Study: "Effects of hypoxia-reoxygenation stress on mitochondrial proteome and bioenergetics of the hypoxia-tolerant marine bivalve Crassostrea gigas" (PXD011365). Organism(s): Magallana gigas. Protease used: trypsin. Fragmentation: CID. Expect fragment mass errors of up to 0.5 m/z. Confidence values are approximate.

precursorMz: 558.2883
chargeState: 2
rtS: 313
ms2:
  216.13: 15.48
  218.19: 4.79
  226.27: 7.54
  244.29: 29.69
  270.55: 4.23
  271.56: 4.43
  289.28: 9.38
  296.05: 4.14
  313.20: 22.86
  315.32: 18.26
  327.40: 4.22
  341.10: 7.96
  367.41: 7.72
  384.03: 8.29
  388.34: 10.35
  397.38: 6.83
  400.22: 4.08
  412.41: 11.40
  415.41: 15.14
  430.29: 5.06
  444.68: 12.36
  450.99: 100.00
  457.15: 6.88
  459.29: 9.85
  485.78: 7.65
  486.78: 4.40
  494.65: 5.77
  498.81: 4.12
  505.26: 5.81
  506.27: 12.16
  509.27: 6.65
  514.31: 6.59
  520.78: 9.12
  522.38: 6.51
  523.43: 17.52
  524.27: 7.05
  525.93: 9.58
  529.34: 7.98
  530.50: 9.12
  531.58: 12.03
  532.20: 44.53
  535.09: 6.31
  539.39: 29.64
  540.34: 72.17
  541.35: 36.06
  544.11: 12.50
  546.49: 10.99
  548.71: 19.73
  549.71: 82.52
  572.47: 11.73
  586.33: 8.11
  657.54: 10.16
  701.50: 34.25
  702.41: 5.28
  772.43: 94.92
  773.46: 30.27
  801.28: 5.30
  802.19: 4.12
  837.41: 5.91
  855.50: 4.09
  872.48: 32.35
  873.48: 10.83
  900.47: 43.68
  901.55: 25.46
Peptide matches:
* SQKAEQEAPK: 0.99
PTMs: none | Chemical formula: C46H78N14O18 | Monoisotopic mass: 1114.5619 Da | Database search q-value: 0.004
Fragment annotation:
m/z 450.99: y8++
m/z 772.43: y7
m/z 549.71: precursor-H2O++
m/z 900.47: y8
m/z 701.50: y6
m/z 872.48: b8
m/z 773.46: y7 isotope
m/z 244.29: y2
m/z 901.55: y8 isotope
m/z 315.32: y3
m/z 216.13: b2
m/z 415.41: b4
m/z 572.47: y5
m/z 873.48: b8 isotope
m/z 226.27: y2-H2O
m/z 397.38: b4-H2O
m/z 702.41: y6 isotope
m/z 327.40: b3-NH3
m/z 855.50: b8-NH3